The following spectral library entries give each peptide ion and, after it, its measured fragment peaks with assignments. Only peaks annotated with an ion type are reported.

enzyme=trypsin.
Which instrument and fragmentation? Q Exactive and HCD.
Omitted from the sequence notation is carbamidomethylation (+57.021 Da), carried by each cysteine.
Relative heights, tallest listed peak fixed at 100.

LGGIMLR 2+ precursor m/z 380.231
157.108	4.2 <y1-H2O>
158.093	19.5 <y1-NH3>
175.119	93.3 <y1>
200.140	24.2 <a3>
217.137	27.3 <int(IM-CO)>
228.135	46.0 <b3>
245.132	23.2 <int(IM)>
271.177	36.1 <y2-NH3>
288.203	29.4 <y2>
359.175	13.8 <int(GGIM)>
402.218	15.9 <y3-NH3>
419.244	41.1 <y3>
515.303	3.5 <y4-NH3>
532.328	64.7 <y4>
629.345	47.4 <y6-NH3>
646.371	100.0 <y6>
Conf.: almost certain, 98%

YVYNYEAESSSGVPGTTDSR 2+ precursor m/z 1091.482
136.076	38.4 <Imm-Y>
175.119	6.1 <y1>
201.087	2.4 <int(EA)>
235.144	25.7 <a2>
250.119	7.6 <int(YN-CO)>
262.151	57.5 <y2>
263.139	18.5 <b2>
278.114	22.6 <int(YN)>
293.113	5.8 <int(YE)>
364.151	5.1 <int(YEA)>
377.181	7.2 <y3>
407.157	5.4 <int(NYE)>
426.204	4.1 <b3>
441.177	10.7 <int(YNY)>
472.205	4.2 <int(PGTTD)>
478.227	2.1 <y4>
523.216	3.0 <b4-NH3>
540.247	4.7 <b4>
570.220	3.4 <int(YNYE)>
579.280	1.8 <y5>
636.297	4.0 <y6>
675.316	1.9 <a5>
703.311	4.2 <b5>
715.338	4.4 <y7-H2O>
716.325	9.3 <y7-NH3>
733.349	100.0 <y7>
889.439	11.3 <y9>
976.471	11.6 <y10>
1063.502	13.0 <y11>
1132.525	2.3 <y12-H2O>
1150.536	25.6 <y12>
1261.566	3.8 <y13-H2O>
1279.577	14.7 <y13>
1332.595	2.6 <y14-H2O>
1350.615	22.9 <y14>
1461.651	4.0 <y15-H2O>
1479.658	14.2 <y15>
1642.725	7.3 <y16>
1756.759	5.0 <y17>
1919.831	3.0 <y18>
Conf.: almost certain, 99%

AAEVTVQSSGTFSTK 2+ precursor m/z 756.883
120.081	19.4 <Imm-F>
129.102	57.9 <y1-H2O>
130.087	15.9 <y1-NH3>
143.082	92.0 <b2>
147.113	30.7 <y1>
244.130	12.7 <a3>
248.161	15.6 <y2>
272.124	100.0 <b3>
300.158	10.7 <int(AEV)>
335.194	28.0 <y3>
343.198	9.6 <a4>
371.194	10.4 <b4>
454.229	26.9 <b5-H2O>
472.242	10.5 <b5>
482.262	30.0 <y4>
583.314	10.6 <y5>
640.331	19.3 <y6>
727.361	24.6 <y7>
814.394	46.6 <y8>
924.449	15.5 <y9-H2O>
925.429	38.0 <y9-NH3>
942.458	23.9 <y9>
1041.522	26.3 <y10>
1142.569	34.1 <y11>
Conf.: almost certain, 99%

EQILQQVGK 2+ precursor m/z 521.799
129.102	100.0 <y1-H2O>
130.086	58.9 <y1-NH3>
147.113	69.7 <y1>
230.114	29.2 <a2>
240.098	43.2 <b2-H2O>
258.109	90.3 <b2>
343.200	11.9 <a3>
353.182	17.9 <b3-H2O>
371.193	18.2 <b3>
413.215	44.6 <int(QQVG)>
542.296	12.5 <y5-NH3>
559.321	43.4 <y5>
672.405	62.0 <y6>
785.490	18.7 <y7>
Conf.: almost certain, 98%